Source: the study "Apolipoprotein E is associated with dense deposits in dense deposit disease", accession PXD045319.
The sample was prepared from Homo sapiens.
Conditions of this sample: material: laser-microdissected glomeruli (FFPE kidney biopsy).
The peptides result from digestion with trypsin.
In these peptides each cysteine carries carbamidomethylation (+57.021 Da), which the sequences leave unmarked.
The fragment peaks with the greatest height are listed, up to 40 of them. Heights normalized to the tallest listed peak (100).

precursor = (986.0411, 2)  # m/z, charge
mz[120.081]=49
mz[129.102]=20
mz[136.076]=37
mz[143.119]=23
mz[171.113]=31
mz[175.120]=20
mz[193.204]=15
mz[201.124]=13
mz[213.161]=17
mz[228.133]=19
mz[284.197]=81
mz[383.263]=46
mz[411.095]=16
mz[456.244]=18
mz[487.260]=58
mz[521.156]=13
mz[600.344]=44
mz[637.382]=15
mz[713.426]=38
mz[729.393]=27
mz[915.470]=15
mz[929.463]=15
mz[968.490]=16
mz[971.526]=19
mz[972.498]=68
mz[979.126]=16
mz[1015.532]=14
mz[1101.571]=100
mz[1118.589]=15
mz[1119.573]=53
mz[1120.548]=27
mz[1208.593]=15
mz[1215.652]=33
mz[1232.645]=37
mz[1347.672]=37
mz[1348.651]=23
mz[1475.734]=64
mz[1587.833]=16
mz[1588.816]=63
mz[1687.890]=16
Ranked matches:
1. AVIVIQDIFGWQ(+0.98)LPNTR	99%
Calculated mass: 1970.0625 Da
Backbone bonds with an ion: 13 of 16
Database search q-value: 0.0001
From protein: Carboxymethylenebutenolidase homolog (CMBL, Q96DG6)
Location: 44-60
Species: Homo sapiens
Order not shown by the fragments: A1-V2, P14-T16
Explained peaks:
mz[120.081]=49 <immonium F>
mz[129.102]=20 <none>
mz[136.076]=37 <none>
mz[143.119]=23 <a2>
mz[171.113]=31 <b2>
mz[175.120]=20 <y1>
mz[193.204]=15 <none>
mz[201.124]=13 <none>
mz[213.161]=17 <int(VI)>
mz[228.133]=19 <none>
mz[284.197]=81 <b3>
mz[383.263]=46 <b4>
mz[411.095]=16 <none>
mz[456.244]=18 <int(VIQD)>
mz[487.260]=58 <y4>
mz[521.156]=13 <none>
mz[600.344]=44 <y5>
mz[637.382]=15 <none>
mz[713.426]=38 <none>
mz[729.393]=27 <y6>
mz[915.470]=15 <y7>
mz[929.463]=15 <none>
mz[968.490]=16 <none>
mz[971.526]=19 <none>
mz[972.498]=68 <y8>
mz[979.126]=16 <none>
mz[1015.532]=14 <none>
mz[1101.571]=100 <none>
mz[1118.589]=15 <none>
mz[1119.573]=53 <y9>
mz[1120.548]=27 <none>
mz[1208.593]=15 <none>
mz[1215.652]=33 <none>
mz[1232.645]=37 <y10>
mz[1347.672]=37 <y11>
mz[1348.651]=23 <none>
mz[1475.734]=64 <y12>
mz[1587.833]=16 <none>
mz[1588.816]=63 <y13>
mz[1687.890]=16 <y14>